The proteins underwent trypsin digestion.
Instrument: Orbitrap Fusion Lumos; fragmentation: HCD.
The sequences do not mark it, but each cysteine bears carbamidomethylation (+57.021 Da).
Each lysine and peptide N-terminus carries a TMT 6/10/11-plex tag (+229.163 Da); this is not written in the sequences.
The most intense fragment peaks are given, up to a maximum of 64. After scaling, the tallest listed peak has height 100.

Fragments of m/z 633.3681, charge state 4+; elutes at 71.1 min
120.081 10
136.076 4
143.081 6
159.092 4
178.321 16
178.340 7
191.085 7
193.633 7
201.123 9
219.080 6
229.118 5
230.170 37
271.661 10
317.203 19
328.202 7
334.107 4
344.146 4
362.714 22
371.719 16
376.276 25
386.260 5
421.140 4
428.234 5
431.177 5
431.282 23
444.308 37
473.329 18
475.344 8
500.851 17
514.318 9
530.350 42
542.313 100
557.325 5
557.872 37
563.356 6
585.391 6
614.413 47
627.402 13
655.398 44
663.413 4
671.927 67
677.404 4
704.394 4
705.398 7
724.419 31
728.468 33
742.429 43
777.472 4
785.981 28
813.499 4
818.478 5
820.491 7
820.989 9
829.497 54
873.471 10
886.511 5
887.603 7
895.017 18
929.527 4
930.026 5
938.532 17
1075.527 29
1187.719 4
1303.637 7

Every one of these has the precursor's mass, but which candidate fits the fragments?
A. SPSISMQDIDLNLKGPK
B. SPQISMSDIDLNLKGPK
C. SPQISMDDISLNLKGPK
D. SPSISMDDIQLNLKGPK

B
b and y ions matched: 15 for A, 21 for B, 17 for C and 11 for D.

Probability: 0.99
Fragment assignments:
internal SM-28: 191.085
internal IS: 201.123
internal SM: 219.080
internal DI: 229.118
whole tag: 230.170
b1: 317.203
internal MSD: 334.107
internal DID: 344.146
y1: 376.276
a2: 386.260
internal SMSD: 421.140
internal SDID: 431.177
y4^2: 444.308
y2: 473.329
y5^2: 500.851
a3: 514.318
y3: 530.350
b3: 542.313
y6^2: 557.872
internal NLK: 585.391
y7^2: 614.413
a4: 627.402
b4: 655.398
y8-17^2: 663.413
y8^2: 671.927
b5-18: 724.419
y9^2: 728.468
b5: 742.429
y10-17^2: 777.472
y10^2: 785.981
y11-18^2: 820.491
y11-17^2: 820.989
y11^2: 829.497
b6: 873.471
y12-17^2: 886.511
y4: 887.603
y12^2: 895.017
y13-18^2: 929.527
y13-17^2: 930.026
y13^2: 938.532
b8: 1075.527
b10: 1303.637